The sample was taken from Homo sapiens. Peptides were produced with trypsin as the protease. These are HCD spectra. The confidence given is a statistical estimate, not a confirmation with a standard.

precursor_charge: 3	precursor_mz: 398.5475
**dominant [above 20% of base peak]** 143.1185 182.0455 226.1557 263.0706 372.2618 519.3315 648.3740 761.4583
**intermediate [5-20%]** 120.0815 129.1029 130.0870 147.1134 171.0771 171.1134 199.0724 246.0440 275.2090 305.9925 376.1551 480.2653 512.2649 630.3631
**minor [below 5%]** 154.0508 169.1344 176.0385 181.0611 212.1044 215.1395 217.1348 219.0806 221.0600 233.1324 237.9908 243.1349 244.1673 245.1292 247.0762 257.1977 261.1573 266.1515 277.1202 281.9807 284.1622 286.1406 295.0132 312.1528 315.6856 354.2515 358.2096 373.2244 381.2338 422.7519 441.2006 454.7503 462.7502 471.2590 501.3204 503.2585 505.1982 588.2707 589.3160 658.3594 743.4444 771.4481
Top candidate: GIDM(ox)IEFPKK
Confidence: 99%
Close rivals: none
Molecular formula: C54H88N12O16S
Calculated mass: 1192.6162 Da
Bonds covered: 8 of 9
Source protein: cGMP-dependent protein kinase 1 (PRKG1, Q13976)
Protein positions: 573-582
Protein's organism: Homo sapiens
Neutral mass: 1192.621 Da
Matched peaks: a2 = 143.1185 | y3 = 372.2618 | int(DM(ox)) = 263.0706 | y6 = 761.4583 | int(PK) = 226.1557 | y5 = 648.3740 | y4 = 519.3315 | y1-H2O = 129.1029 | y8-CH4SO++ = 480.2653 | b2 = 171.1134 | y1 = 147.1134 | y8++ = 512.2649 | y5-H2O = 630.3631 | imm F = 120.0815 | y2 = 275.2090 | y1-NH3 = 130.0870 | int(IDM(ox)) = 376.1551 | int(FPK) = 373.2244 | int(DM(ox)IE) = 505.1982 | int(IE) = 243.1349 | y7++ = 454.7503 | y3-H2O = 354.2515 | y7-CH4SO++ = 422.7519 | b3 = 286.1406 | y4-H2O = 501.3204 | y6++ = 381.2338 | int(FP) = 245.1292 | y8-H2O++ = 503.2585 | y5-H2O++ = 315.6856 | int(IE-CO) = 215.1395 | int(FP-CO) = 217.1348 | y2-H2O = 257.1977 | y6-H2O = 743.4444 | int(EF) = 277.1202